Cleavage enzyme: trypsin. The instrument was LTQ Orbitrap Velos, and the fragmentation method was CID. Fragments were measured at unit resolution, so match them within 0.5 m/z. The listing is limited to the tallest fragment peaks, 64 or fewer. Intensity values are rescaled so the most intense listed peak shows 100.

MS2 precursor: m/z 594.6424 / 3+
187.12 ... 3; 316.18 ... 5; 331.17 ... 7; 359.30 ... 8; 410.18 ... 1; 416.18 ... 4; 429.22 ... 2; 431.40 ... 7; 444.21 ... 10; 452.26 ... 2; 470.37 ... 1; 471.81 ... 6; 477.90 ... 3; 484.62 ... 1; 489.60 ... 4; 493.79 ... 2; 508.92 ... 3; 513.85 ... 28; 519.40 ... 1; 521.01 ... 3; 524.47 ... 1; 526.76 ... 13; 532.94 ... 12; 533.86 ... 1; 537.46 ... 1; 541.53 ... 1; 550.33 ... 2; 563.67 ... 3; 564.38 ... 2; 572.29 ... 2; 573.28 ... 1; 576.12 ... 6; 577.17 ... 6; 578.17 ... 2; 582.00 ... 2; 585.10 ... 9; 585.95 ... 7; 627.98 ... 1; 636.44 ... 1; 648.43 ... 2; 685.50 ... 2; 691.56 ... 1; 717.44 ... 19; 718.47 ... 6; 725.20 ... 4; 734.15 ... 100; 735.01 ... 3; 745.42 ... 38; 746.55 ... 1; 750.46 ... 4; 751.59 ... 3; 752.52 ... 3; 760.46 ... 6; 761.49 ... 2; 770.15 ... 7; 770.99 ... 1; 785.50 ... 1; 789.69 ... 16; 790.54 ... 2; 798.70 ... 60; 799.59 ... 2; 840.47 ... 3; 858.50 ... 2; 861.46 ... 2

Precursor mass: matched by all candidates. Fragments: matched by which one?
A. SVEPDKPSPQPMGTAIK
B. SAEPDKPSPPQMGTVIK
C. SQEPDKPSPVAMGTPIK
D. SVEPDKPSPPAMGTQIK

A
Matching b and y ions: 16 for A, 6 for B, 5 for C and 11 for D.

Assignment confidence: 99%
Peak assignments: 187.12 [b2], 316.18 [b3], 331.17 [y3], 359.30 [y7^2+], 471.81 [y9^2+], 526.76 [y15-H2O^3+], 532.94 [y15^3+], 582.00 [b11^2+], 717.44 [y7], 718.47 [y7 isotope], 734.15 [y14^2+], 789.69 [y15-H2O^2+], 798.70 [y15^2+], 840.47 [b8]